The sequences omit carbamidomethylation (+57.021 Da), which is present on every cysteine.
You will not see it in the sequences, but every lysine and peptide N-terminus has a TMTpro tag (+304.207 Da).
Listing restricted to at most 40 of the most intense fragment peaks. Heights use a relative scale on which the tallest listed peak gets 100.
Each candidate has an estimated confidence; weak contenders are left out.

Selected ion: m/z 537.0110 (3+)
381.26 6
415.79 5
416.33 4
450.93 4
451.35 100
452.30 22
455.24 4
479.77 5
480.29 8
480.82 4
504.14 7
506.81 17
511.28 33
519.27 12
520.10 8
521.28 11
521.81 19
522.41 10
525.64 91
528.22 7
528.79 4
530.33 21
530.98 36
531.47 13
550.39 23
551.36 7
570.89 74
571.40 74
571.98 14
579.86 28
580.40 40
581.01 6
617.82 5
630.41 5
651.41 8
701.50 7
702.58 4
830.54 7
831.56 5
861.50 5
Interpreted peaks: y1 +K = 451.35 | y2 +V = 550.39 | y3 +T = 651.41 | b3 +LVL = 630.41 | b4 +A = 701.50 | b5 +E = 830.54 | b5 2+ = 415.79 | b6 2+ +Q = 480.29 | b7 2+ +T = 530.33 | b8 2+ +V = 579.86 | b7-H2O 2+ = 521.28 | b8-H2O 2+ = 570.89 | y1 M+1 = 452.30 | y2 M+1 = 551.36
Best candidate: LVLAEQTVK (prob. 0.99)
PTMs: only the fixed ones
Elemental formula: C61[13C]14H131N13[15N]4O20
Cleavages seen: 6 of 8
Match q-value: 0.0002
Protein match: Two-component system response regulator (KY5_2456, A0A291Q7S4)
Order not fixed by the main ion series: L1-L3

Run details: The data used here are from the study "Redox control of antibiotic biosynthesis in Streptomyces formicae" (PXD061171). The biological material was derived from Streptomyces formicae. Sample details: material: whole-cell biomass; medium: SFM agar; time: 5 days growth. Digestion enzyme: trypsin. The instrument was Orbitrap Eclipse, and the fragmentation method was CID. The fragment scans are low resolution (about ±0.5 m/z).